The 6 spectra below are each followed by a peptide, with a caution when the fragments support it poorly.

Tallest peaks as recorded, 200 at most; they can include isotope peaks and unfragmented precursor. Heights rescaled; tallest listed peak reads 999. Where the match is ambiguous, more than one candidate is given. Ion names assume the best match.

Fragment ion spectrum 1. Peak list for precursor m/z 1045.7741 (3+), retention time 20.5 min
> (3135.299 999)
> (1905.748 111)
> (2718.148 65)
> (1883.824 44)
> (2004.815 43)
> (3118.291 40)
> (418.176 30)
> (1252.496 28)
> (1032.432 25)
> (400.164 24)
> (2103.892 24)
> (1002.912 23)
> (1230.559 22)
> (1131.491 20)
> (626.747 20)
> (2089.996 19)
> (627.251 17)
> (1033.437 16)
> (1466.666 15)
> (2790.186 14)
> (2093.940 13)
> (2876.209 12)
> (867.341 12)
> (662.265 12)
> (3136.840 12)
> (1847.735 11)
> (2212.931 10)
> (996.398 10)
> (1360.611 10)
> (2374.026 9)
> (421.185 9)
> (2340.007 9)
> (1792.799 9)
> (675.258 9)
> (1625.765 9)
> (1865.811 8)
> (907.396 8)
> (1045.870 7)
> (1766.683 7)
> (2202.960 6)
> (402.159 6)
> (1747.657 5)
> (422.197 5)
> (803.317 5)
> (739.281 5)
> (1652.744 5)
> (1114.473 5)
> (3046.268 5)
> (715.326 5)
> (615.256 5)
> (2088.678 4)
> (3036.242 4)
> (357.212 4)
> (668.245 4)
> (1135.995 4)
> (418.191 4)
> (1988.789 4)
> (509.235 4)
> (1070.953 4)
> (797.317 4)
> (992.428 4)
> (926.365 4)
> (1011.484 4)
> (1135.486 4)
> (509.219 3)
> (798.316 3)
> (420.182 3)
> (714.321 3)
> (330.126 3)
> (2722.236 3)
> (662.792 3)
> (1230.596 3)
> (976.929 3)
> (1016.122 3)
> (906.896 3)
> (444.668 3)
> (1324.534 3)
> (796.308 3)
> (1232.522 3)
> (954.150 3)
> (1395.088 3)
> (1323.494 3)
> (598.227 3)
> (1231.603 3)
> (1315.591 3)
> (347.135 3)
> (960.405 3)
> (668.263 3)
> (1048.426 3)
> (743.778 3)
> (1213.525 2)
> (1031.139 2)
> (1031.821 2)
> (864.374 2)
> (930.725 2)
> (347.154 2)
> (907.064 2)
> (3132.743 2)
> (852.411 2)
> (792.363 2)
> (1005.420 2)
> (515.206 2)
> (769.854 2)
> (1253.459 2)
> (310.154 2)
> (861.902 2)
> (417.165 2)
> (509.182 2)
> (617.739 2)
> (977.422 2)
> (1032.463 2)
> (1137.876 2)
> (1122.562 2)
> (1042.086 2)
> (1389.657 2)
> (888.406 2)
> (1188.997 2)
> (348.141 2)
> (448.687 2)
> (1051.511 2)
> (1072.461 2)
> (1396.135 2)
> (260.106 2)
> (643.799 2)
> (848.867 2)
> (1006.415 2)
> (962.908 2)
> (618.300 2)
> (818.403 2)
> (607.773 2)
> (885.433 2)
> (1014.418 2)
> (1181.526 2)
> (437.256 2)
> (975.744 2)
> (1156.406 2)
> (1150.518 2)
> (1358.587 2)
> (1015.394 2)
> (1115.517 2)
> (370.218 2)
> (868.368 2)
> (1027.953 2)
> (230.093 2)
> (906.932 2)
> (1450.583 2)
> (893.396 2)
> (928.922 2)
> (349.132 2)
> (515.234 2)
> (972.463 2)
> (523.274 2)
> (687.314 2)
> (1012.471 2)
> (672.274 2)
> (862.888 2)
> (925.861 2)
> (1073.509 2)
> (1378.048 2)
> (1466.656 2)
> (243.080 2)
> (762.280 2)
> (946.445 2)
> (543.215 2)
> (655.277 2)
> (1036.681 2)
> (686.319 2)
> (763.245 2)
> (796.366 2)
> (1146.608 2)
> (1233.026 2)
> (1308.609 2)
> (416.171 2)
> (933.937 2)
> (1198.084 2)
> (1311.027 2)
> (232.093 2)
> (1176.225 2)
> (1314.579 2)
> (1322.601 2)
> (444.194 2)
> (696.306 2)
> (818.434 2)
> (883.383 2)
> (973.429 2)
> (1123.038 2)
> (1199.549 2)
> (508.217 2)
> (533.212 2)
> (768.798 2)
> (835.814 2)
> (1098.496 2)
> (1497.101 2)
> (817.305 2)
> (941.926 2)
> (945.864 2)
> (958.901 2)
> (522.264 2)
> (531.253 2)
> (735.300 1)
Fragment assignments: 421.19 = y4; 508.22 = y5 +S; 668.25 = y6 +C(cam); 739.28 = y7 +A; 796.31 = y8 +G; 867.34 = y9 +A; 1252.50 = y13; 626.75 = y13++; 662.27 = y14++ +A; 1905.75 = y20; 2004.82 = y21 +V; 1002.91 = y21++; 2103.89 = y22 +V; 2202.96 = y23 +V; 2374.03 = y25 +GN; 2718.15 = y28 +PC(cam)S; 1395.09 = y29++ +A; 2876.21 = y30 +S; 3036.24 = y31 +C(cam); 260.11 = b2 +VC(cam); 347.14 = b3 +S; 418.18 = b4 +A; 515.23 = b5 +P; 675.26 = b6 +C(cam); 1032.43 = b10; 1131.49 = b11 +V; 1230.56 = b12 +V; 1652.74 = b17; 1883.82 = b19 +C(cam)A; 2340.01 = b24; 617.74 = y13-H2O++; 768.80 = y16-H2O++; 400.16 = b4-H2O; 1014.42 = b10-H2O; 1015.39 = b10-NH3; 1114.47 = b11-NH3; 1213.53 = b12-NH3; 1865.81 = b19-H2O; 3135.30 = precursor; 615.26 = PC(cam)SGNV internal; 627.25 = y13++ iso1; 1033.44 = b10 iso1
Putative IDs:
1. VC(cam)SAPC(cam)SGNVVVGT(-h2o)PNAC(cam)APC(cam)AGAGAC(cam)SGGC(cam)K (confidence 35%)

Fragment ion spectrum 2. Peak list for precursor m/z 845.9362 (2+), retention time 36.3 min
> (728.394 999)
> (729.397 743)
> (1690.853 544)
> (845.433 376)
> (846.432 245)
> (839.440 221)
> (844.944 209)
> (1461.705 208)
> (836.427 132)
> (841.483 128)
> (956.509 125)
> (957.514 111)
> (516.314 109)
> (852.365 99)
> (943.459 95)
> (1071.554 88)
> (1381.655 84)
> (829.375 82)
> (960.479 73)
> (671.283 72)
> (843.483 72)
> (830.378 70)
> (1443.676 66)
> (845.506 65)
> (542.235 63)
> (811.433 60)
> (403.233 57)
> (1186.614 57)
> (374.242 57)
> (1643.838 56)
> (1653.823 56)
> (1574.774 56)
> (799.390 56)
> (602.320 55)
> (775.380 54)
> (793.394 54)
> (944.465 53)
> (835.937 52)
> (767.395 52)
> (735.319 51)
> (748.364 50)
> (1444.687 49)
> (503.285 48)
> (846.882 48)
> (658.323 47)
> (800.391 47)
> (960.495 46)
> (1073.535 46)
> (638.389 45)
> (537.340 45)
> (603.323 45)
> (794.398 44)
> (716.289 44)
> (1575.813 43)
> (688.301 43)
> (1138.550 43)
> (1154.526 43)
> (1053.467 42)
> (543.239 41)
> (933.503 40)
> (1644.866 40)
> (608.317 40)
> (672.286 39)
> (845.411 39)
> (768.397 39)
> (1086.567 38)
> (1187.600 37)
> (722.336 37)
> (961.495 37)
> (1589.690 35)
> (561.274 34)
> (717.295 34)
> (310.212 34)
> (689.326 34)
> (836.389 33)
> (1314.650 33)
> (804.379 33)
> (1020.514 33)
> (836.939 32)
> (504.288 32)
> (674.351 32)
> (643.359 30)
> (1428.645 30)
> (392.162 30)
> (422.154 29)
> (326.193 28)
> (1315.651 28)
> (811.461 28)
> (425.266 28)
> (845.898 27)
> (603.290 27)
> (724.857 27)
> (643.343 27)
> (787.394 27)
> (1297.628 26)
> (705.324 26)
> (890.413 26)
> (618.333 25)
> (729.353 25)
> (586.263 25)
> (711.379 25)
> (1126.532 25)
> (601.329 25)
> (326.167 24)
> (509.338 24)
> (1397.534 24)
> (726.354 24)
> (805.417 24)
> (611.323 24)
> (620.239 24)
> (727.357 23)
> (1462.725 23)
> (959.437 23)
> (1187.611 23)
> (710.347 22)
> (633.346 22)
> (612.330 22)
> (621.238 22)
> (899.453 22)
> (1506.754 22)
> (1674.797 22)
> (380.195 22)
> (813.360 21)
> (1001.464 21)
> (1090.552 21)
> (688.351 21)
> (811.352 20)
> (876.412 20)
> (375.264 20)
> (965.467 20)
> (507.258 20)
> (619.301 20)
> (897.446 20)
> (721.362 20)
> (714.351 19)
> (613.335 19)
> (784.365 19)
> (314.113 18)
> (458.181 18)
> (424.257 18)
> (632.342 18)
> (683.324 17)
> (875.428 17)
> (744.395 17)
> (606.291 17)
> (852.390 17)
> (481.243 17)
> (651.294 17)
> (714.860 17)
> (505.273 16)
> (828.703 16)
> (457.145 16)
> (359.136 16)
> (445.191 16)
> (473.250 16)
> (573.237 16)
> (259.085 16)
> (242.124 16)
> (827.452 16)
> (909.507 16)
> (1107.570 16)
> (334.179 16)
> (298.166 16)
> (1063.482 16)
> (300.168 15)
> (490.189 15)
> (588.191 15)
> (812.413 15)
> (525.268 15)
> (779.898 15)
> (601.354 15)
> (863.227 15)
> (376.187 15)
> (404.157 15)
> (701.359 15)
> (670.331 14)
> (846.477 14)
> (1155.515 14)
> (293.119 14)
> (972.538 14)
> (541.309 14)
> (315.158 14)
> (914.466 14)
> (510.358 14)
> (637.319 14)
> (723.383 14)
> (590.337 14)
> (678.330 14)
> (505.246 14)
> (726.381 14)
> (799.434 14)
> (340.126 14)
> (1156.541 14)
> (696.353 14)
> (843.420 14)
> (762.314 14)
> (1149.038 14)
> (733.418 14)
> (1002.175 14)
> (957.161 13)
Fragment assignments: 601.33 = y5; 688.35 = y6 +S; 775.38 = y7 +S; 890.41 = y8 +D; 1053.47 = y9 +Y; 1154.53 = y10 +T; 1381.66 = y12 +NI; 310.21 = b3 +PVI; 424.26 = b4 +N; 537.34 = b5 +I; 638.39 = b6 +T; 1090.55 = b10; 1187.60 = b11 +P; 1575.81 = y14-H2O; 899.45 = b8-NH3; 1428.65 = b13-NH3; 1690.85 = precursor
Putative IDs:
1. PVINITYDSSPEEVK (confidence 90%)
Monoisotopic mass: 1689.8461 Da
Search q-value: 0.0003
Organism: Mus musculus
Residues whose order the peaks leave open: P1-I3, E12-K15

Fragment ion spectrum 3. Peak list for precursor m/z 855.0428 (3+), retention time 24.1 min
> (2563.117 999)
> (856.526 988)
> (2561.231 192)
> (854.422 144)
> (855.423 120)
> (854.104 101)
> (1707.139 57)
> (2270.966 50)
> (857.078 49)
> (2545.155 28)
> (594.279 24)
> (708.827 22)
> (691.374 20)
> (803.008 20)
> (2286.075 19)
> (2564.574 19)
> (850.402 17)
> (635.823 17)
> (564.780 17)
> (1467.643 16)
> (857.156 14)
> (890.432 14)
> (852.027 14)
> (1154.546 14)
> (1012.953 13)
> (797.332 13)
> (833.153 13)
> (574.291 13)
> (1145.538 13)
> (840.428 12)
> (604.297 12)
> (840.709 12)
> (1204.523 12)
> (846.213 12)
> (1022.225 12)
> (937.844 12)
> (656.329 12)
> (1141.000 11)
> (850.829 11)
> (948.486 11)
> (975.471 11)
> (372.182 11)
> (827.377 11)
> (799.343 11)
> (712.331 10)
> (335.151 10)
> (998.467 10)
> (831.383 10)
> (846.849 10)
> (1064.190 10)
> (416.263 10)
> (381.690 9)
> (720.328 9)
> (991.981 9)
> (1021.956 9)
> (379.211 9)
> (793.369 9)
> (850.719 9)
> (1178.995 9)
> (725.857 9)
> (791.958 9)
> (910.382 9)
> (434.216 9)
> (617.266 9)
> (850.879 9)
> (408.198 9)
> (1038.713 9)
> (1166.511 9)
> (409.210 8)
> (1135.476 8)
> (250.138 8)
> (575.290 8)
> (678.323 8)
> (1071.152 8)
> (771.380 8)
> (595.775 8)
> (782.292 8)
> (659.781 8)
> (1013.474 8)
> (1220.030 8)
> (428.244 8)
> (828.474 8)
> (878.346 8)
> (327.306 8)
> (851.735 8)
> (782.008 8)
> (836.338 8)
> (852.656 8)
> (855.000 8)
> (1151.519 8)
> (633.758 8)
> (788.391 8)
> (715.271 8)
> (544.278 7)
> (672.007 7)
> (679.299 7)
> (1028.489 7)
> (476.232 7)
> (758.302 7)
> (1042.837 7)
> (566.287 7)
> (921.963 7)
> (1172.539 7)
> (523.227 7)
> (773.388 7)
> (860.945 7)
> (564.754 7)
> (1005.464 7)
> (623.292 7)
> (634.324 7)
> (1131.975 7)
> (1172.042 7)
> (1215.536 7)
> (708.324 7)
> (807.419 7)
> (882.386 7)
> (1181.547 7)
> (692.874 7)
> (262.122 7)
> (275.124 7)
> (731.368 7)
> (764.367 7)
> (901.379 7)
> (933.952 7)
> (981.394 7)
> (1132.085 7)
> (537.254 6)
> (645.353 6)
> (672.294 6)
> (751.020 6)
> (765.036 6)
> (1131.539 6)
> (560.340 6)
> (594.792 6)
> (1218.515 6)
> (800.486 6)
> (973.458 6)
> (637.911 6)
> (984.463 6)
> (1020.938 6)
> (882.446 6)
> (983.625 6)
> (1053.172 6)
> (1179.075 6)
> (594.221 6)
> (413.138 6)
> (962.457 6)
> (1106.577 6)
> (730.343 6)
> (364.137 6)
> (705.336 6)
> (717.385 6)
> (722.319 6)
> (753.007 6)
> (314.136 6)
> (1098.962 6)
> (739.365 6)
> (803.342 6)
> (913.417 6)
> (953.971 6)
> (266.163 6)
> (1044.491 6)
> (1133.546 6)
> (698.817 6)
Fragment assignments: 476.23 = y4; 604.30 = y6 +GA; 717.39 = y7 +L; 594.28 = y11++; 1020.94 = y18++; 1135.48 = y20++ +ND; 803.01 = y21+++ +H; 408.20 = b3 +(cam)-VHN; 523.23 = b4 +D; 262.12 = b4++; 722.32 = b6 +AQ; 266.16 = a2; 2563.12 = precursor; 803.34 = y21+++ iso1
Putative IDs:
1. (cam)-VHNDAQNFDYDHDAFLGAEEAK (confidence 15%)
2. VH(cam)NDAQNFDYDHDAFLGAEEAK (confidence 10%)
The fragments leave the site open.

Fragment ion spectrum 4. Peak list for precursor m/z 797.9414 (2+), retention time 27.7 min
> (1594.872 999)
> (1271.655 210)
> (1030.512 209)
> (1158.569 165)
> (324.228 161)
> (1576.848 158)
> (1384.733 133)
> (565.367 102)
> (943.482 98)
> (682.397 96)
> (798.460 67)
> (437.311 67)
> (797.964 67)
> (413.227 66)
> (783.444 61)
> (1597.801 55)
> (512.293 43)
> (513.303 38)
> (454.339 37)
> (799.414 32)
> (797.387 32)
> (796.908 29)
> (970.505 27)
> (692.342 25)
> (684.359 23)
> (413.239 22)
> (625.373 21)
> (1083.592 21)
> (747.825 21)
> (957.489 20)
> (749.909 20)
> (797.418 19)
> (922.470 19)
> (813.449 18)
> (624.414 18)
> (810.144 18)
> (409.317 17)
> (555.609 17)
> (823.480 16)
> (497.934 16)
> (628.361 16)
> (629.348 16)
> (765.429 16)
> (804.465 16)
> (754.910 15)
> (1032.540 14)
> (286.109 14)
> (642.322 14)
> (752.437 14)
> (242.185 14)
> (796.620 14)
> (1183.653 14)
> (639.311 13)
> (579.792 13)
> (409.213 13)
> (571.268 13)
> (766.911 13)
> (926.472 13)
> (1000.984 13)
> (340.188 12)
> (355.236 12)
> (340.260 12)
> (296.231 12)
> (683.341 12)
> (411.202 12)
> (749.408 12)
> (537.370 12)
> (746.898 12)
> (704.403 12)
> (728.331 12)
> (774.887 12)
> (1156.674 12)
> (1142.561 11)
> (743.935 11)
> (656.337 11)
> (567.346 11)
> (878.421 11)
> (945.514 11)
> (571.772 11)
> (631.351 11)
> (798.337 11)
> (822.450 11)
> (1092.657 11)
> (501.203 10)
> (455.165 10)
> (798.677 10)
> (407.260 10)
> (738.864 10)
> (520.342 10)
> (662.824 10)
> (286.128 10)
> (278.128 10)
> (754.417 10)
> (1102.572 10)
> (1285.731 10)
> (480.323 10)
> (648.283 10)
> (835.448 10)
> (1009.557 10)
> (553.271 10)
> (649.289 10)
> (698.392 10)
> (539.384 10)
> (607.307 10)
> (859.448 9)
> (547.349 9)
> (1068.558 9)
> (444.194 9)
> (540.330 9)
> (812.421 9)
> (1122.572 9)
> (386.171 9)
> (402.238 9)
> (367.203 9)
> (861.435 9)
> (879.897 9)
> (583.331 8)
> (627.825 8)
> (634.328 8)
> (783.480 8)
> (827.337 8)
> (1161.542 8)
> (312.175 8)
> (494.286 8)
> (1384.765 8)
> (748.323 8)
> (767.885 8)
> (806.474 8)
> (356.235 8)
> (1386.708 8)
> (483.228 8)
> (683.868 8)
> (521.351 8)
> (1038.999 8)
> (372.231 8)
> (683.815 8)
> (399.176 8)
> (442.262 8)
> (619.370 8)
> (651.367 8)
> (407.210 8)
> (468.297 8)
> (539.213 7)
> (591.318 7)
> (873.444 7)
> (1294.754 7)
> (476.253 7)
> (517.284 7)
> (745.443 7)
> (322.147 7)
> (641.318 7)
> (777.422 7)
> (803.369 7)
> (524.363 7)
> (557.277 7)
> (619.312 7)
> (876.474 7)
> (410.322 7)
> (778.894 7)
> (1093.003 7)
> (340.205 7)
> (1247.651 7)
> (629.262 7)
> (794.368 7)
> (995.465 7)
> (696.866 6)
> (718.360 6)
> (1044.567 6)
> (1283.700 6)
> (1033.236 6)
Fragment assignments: 312.18 = y2 +HR; 413.23 = y3 +T; 512.29 = y4 +V; 625.37 = y5 +L; 682.40 = y6 +G; 783.44 = y7 +T; 943.48 = y8 +C(cam); 1030.51 = y9 +S; 1158.57 = y10 +Q; 579.79 = y10++; 1271.66 = y11 +L; 1384.73 = y12 +L; 749.41 = y13++ +I; 324.23 = b3 +PIL; 437.31 = b4 +L; 565.37 = b5 +Q; 812.42 = b7 +SC(cam); 970.51 = b9 +TG; 1083.59 = b10 +L; 1283.70 = b12 +VT; 494.29 = y4-H2O; 765.43 = y7-H2O; 571.27 = y10-NH3++; 627.83 = y11-NH3++; 683.87 = y12-H2O++; 684.36 = y12-NH3++; 296.23 = a3; 409.32 = a4; 1594.87 = precursor; 340.26 = ILL internal; 355.24 = LLQ internal; 410.32 = a4 iso1; 571.77 = y10-NH3++ iso1; 749.91 = y13++ iso1
Putative IDs:
1. PILLQSC(cam)TGLVTHR (confidence 99%)
Monoisotopic mass: 1593.8661 Da
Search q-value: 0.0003
Organism: Mus musculus
Residues whose order the peaks leave open: H13-R14

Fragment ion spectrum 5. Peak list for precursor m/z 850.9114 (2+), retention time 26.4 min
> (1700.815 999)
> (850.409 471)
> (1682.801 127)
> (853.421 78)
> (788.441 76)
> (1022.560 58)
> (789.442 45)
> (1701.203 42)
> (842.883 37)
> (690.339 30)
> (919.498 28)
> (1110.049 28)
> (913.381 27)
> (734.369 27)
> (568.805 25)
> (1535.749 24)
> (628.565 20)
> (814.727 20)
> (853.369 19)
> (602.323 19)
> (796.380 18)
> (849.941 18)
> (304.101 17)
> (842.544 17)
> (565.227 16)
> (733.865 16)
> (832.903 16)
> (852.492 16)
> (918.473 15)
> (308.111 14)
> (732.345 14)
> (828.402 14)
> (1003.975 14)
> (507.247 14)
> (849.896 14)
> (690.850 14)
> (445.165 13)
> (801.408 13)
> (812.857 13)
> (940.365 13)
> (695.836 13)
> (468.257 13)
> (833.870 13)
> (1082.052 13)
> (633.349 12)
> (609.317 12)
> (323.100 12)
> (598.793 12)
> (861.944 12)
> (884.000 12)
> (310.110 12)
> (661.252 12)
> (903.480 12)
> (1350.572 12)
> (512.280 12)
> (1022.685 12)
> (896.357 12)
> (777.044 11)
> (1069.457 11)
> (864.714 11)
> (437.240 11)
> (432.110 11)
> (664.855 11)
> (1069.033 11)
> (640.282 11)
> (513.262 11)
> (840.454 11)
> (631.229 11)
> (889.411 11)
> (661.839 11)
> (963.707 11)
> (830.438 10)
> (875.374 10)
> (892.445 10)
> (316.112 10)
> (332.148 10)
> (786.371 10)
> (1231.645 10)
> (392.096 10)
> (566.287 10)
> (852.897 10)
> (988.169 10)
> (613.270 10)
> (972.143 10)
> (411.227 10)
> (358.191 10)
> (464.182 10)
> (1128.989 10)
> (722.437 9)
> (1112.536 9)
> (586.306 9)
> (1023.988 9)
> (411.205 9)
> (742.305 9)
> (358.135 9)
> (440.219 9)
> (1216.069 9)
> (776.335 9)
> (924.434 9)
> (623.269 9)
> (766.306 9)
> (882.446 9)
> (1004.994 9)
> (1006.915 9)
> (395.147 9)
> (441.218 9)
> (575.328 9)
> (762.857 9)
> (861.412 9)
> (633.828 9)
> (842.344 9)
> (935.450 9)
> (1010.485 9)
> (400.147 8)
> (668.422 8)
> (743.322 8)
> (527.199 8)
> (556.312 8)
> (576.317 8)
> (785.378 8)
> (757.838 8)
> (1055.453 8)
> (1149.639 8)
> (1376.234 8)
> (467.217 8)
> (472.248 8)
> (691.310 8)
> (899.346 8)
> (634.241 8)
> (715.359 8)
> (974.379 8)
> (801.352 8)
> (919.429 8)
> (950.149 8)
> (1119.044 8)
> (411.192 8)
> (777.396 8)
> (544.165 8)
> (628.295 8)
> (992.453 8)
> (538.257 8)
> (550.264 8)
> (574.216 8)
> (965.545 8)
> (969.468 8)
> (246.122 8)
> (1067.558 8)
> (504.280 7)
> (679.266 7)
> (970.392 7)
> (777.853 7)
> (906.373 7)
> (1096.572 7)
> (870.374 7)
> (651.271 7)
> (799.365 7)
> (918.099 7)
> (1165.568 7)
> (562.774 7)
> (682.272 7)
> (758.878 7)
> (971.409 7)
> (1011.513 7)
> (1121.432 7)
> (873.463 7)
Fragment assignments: 788.44 = y7; 1022.56 = y9 +PH; 568.81 = y10++ +N; 661.84 = y12++ +GE; 690.34 = y13++ +G; 733.87 = y14++ +S; 565.23 = b6; 679.27 = b7 +N; 776.34 = b8 +P; 913.38 = b9 +H; 970.39 = b10 +G; 1069.46 = b11 +V; 1535.75 = y15-H2O; 661.25 = b7-H2O; 896.36 = b9-NH3; 651.27 = a7; 1700.82 = precursor; 734.37 = y14++ iso1; 789.44 = y7 iso1
Putative IDs:
1. FSSGGENPHGVWAVTR (confidence 90%)
Monoisotopic mass: 1699.8067 Da
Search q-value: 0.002
Organism: Mus musculus
Residues whose order the peaks leave open: F1-S2, G5-E6, W12-R16

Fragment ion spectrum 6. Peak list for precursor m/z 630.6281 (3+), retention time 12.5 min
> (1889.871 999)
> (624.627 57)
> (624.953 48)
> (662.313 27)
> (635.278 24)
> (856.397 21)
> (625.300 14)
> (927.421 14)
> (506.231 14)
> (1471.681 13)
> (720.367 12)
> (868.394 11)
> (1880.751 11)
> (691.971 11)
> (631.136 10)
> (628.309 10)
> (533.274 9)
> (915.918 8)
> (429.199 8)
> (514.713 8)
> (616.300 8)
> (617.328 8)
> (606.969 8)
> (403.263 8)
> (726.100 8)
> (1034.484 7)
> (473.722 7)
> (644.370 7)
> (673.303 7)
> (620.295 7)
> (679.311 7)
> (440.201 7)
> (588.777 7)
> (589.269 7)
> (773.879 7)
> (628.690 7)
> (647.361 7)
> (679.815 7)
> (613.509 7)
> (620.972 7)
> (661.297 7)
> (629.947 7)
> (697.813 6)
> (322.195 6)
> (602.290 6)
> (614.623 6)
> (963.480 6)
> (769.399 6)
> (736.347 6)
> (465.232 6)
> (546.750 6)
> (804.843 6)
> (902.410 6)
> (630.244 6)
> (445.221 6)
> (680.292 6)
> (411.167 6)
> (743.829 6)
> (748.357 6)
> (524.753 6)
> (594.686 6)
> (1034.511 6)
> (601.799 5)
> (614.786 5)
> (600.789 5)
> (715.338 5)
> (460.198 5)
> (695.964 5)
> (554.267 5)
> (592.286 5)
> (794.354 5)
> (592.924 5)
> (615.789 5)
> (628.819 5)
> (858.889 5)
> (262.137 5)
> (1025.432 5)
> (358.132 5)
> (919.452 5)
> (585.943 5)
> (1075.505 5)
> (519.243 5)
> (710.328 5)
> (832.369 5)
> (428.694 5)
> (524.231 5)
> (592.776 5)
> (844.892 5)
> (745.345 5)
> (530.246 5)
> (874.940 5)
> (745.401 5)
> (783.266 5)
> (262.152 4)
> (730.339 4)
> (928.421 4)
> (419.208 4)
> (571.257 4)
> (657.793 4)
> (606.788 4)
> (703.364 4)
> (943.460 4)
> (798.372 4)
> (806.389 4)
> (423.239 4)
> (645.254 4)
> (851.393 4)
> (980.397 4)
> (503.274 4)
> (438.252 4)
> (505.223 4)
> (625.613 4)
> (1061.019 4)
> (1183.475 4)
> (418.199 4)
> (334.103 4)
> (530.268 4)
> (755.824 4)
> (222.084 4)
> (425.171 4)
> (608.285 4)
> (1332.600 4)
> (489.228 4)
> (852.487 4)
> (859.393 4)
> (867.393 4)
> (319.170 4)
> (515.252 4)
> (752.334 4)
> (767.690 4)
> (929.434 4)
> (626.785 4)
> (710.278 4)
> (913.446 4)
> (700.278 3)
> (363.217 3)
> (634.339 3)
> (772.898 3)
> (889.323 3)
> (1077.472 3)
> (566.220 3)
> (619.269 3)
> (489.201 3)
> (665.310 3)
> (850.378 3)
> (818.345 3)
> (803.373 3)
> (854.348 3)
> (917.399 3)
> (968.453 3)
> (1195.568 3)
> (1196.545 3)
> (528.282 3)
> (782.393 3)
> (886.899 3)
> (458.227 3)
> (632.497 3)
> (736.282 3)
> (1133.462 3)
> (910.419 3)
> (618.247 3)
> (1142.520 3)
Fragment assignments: 533.27 = y4; 662.31 = y5 +E; 856.40 = y6 +H(cam); 428.69 = y6++; 927.42 = y7 +A; 1142.52 = y9 +SQ; 628.31 = y10++ +L; 1471.68 = y12 +SE; 736.35 = y12++; 867.39 = y14++ +FD; 419.21 = b3 +RFD; 506.23 = b4 +S; 635.28 = b5 +E; 748.36 = b6 +L; 418.20 = b7++ +S; 1034.48 = b9 +QA; 614.79 = b10++ +H(cam); 679.31 = b11++ +E; 743.83 = b12++ +E; 794.35 = b13++ +T; 515.25 = y4-H2O; 910.42 = y7-NH3; 519.24 = y8-H2O++; 858.89 = y14-NH3++; 489.20 = b4-NH3; 618.25 = b5-NH3; 730.34 = b6-H2O; 473.72 = b8-NH3++; 720.37 = a6; 624.63 = precursor-H2O+++; 624.95 = precursor-NH3+++; 1889.87 = precursor; 679.82 = b11++ iso1; 859.39 = y14-NH3++ iso1; 928.42 = y7 iso1
Putative IDs:
1. RFDSELSQAH(cam)EETQR (confidence 40%)

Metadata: The sample was taken from Mus musculus. Recorded for this sample: material: bone marrow myeloma cells; treatment: immunoprecipitation with anti-YBX1 antibody; extract: YBX1 immunoprecipitate, in-gel trypsin digest. For digestion, trypsin was used. Measured on Q Exactive HF (CID).